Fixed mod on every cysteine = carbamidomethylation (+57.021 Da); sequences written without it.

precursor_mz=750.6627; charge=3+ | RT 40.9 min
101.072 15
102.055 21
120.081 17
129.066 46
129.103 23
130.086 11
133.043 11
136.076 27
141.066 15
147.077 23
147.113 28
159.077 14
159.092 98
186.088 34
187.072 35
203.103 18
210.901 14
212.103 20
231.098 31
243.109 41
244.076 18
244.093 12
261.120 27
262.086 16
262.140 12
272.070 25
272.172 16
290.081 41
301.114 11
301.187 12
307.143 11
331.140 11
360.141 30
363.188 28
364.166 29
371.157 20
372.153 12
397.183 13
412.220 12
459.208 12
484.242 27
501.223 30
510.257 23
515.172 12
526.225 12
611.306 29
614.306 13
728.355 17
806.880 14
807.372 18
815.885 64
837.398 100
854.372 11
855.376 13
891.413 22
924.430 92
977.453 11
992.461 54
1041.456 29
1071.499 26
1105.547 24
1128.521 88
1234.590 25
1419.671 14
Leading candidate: ECWGSPNGQEITYNLHGCK
Probability: 99%
Formula: C95H140N28O32S2 | Theoretical neutral mass: 2248.9630 Da | Error: +1.5 ppm | Observed mass: 2248.966 Da | Order not fixed by the main ion series: E1-C2, W3-S5, P6-N7, G8-Q9
Ion assignments:
101.072 15 imm. Q
102.055 21 a1
120.081 17 ?
129.066 46 ?
129.103 23 y1-H2O
130.086 11 y1-NH3
133.043 11 imm. C(cam)
136.076 27 imm. Y
141.066 15 ?
147.077 23 ?
147.113 28 y1
159.077 14 ?
159.092 98 imm. W
186.088 34 ?
187.072 35 ?
203.103 18 ?
210.901 14 ?
212.103 20 ?
231.098 31 ?
243.109 41 ?
244.076 18 ?
244.093 12 ?
261.120 27 ?
262.086 16 a2
262.140 12 ?
272.070 25 b2-H2O
272.172 16 ?
290.081 41 b2
301.114 11 ?
301.187 12 ?
307.143 11 y2
331.140 11 WGS internal
360.141 30 ?
363.188 28 ?
364.166 29 y3
371.157 20 ?
372.153 12 ?
397.183 13 PNGQ internal
412.220 12 ?
459.208 12 ?
484.242 27 ?
501.223 30 y4
510.257 23 ?
515.172 12 b4-H2O
526.225 12 PNGQE internal
611.306 29 ?
614.306 13 y5
728.355 17 y6
806.880 14 y14-H2O²⁺
807.372 18 y14-NH3²⁺
815.885 64 y14²⁺
837.398 100 ?
854.372 11 ?
855.376 13 ?
891.413 22 y7
924.430 92 ?
977.453 11 ?
992.461 54 y8
1041.456 29 ?
1071.499 26 ?
1105.547 24 y9
1128.521 88 ?
1234.590 25 y10
1419.671 14 y12

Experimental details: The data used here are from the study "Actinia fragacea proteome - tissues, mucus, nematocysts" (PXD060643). The sample was sourced from Actinia fragacea. Conditions of this sample: extract: SDT buffer protein extract, trypsin digest. The protein sample was treated with trypsin for digestion. Spectra were recorded on Q Exactive HF using HCD fragmentation.